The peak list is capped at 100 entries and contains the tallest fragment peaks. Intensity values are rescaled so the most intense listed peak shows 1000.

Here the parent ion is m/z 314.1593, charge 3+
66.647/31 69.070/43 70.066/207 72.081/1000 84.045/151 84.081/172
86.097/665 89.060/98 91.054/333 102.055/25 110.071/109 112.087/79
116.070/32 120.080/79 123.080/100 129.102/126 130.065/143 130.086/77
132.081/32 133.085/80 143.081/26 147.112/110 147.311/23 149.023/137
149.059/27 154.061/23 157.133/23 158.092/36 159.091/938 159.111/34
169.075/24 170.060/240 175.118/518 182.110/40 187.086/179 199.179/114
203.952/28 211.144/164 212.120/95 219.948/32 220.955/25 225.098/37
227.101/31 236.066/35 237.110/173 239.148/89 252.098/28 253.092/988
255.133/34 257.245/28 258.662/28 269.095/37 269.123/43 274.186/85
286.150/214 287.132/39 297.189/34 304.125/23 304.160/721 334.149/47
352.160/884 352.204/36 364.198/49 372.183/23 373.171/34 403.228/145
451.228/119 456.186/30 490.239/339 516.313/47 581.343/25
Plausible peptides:
1) DHVVWER, probability 98%
Molecular formula: C42H61N13O12
Theoretical neutral mass: 939.4563 Da
Mass error: -0.2 ppm
Intensity explained: 59%
Bonds covered: 5 of 6
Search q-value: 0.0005
Source protein: Low-affinity phosphate transporter PHO91 (PHO91, P27514)
Location: 341-347
Stretches of unproven order: D1-H2
Ion assignments:
72.081,immonium V
84.045,immonium E-H2O
102.055,immonium E
110.071,immonium H
112.087,immonium R-NH3
158.092,y1-NH3
159.091,immonium W
175.118,y1
225.098,a2
237.110,y3-NH3++
253.092,b2
286.150,y2-H2O
287.132,y2-NH3
304.160,y2
334.149,b3-H2O
352.160,b3
451.228,b4
490.239,y3

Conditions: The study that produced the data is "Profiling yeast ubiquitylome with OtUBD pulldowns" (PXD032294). The sample under study is from Saccharomyces cerevisiae. Sample conditions: material: whole cell lysate, affinity pulldown eluate; medium: YPD; time: mid-exponential phase. Digestion protease: trypsin. The instrument was Q Exactive.